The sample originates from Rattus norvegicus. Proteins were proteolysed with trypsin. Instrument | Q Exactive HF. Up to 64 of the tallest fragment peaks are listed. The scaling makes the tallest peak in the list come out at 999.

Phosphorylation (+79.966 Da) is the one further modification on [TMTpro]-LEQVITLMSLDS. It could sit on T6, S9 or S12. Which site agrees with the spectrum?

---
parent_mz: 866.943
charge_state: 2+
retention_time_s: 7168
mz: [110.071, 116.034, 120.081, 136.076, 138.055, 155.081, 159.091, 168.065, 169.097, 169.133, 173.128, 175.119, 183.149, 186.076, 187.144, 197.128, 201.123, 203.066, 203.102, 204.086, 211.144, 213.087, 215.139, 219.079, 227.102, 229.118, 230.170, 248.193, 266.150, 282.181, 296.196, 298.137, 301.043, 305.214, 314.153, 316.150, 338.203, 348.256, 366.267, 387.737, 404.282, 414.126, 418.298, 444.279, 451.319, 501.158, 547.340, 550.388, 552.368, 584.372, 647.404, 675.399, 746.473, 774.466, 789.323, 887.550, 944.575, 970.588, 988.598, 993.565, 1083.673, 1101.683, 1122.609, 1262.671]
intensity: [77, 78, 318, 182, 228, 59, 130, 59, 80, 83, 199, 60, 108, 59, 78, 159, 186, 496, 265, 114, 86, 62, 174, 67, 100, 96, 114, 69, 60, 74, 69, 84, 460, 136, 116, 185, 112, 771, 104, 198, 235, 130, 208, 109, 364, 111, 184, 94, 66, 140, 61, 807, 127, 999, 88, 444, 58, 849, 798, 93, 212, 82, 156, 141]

Answer: S12 ([TMTpro]-LEQVITLMSLDS[Phospho]). The site that agrees with y2 at 301.043 and y3 at 414.126 is S12 and not S9. Compatible with y2 at 301.043, y3 at 414.126 and b6 at 988.598: S12. Not compatible: T6.

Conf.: highly likely
Alternative assignments: [TMTpro]-LEQVITLMS[Phospho]LDS (less likely)
Ion assignments (best match): 774.466 = b4; 970.588 = b6-H2O; 675.399 = b3; 988.598 = b6; 203.066 = y2-H3PO4; 301.043 = y2; 887.550 = b5; 1083.673 = b7-H2O; 418.298 = b1; 173.128 = internal-SL-CO; 201.123 = internal-SL; 316.150 = y3-H3PO4; 547.340 = b2; 215.139 = internal-IT; 197.128 = internal-IT-H2O; 305.214 = tag ion; 414.126 = y3; 746.473 = a4; 501.158 = y4; 229.118 = internal-LD; 1101.683 = b7; 187.144 = internal-IT-CO; 219.079 = internal-MS; 647.404 = a3